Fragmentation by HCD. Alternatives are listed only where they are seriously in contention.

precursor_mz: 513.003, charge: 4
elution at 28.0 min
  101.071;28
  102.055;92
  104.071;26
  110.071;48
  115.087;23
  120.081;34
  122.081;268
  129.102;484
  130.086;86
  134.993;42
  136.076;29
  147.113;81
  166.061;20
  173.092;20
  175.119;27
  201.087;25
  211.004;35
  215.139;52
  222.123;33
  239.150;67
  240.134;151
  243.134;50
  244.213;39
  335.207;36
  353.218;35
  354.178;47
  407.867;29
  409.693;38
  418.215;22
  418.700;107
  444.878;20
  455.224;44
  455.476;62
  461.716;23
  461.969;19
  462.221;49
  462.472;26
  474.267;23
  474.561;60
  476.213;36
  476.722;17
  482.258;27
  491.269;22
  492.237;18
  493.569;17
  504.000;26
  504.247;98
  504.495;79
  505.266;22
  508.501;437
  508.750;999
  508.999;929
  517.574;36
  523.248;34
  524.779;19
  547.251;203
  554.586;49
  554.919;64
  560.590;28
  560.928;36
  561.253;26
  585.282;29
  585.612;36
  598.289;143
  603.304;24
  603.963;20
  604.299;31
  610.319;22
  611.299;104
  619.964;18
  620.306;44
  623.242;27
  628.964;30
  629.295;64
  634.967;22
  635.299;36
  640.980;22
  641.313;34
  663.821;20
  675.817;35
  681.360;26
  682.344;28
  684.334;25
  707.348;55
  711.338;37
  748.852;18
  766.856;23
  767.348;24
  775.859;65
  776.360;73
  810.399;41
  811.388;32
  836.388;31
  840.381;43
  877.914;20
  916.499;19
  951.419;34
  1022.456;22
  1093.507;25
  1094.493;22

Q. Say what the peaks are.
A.
| m/z | ion |
|---|---|
| 147.113 | y1 |
| 707.348 | y6 |
| 354.178 | y6²⁺ |
| 836.388 | y7 |
| 418.700 | y7²⁺ |
| 951.419 | y8 |
| 476.213 | y8²⁺ |
| 1022.456 | y9 |
| 547.251 | y10²⁺ |
| 611.299 | y11²⁺ |
| 407.867 | y11³⁺ |
| 675.817 | y12²⁺ |
| 711.338 | y13²⁺ |
| 474.561 | y13³⁺ |
| 775.859 | y14²⁺ |
| 517.574 | y14³⁺ |
| 840.381 | y15²⁺ |
| 560.590 | y15³⁺ |
| 598.289 | y16³⁺ |
| 640.980 | y17³⁺ |
| 634.967 | b17³⁺ |
| 129.102 | y1-H2O |
| 130.086 | y1-NH3 |
| 409.693 | y7-H2O²⁺ |
| 766.856 | y14-H2O²⁺ |
| 767.348 | y14-NH3²⁺ |
| 239.150 | b2-H2O |
| 240.134 | b2-NH3 |
| 120.081 | b2-H2O²⁺ |
| 353.218 | b3-NH3 |
| 482.258 | b4-NH3 |
| 610.319 | b5-H2O |
| 681.360 | b6-H2O |
| 682.344 | b6-NH3 |
| 810.399 | b7-H2O |
| 811.388 | b7-NH3 |
| 505.266 | b9-H2O²⁺ |
| 877.914 | b16-NH3²⁺ |
| 101.071 | a1 |
| 508.501 | parent-H2O⁴⁺ |
| 508.750 | parent-NH3⁴⁺ |
| 173.092 | EA-CO internal |
| 201.087 | EA internal |
| 215.139 | LE-CO internal |
| 243.134 | LE internal |
| 102.055 | imm. E |
| 508.999 | parent-NH3⁴⁺ 13C |
| 560.928 | y15³⁺ 13C |
| 635.299 | b17³⁺ 13C |
| 641.313 | y17³⁺ 13C |
| 776.360 | y14²⁺ 13C |

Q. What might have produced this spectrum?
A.
1. QKLEEAEKAADESERGMK [confident]

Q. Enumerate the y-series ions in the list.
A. y1, y6, y7, y8, y9, y10, y11, y12, y13, y14, y15, y16 and y17.

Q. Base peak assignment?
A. The m/z 508.750 peak is parent-NH3⁴⁺, meaning the whole peptide after loss of ammonia.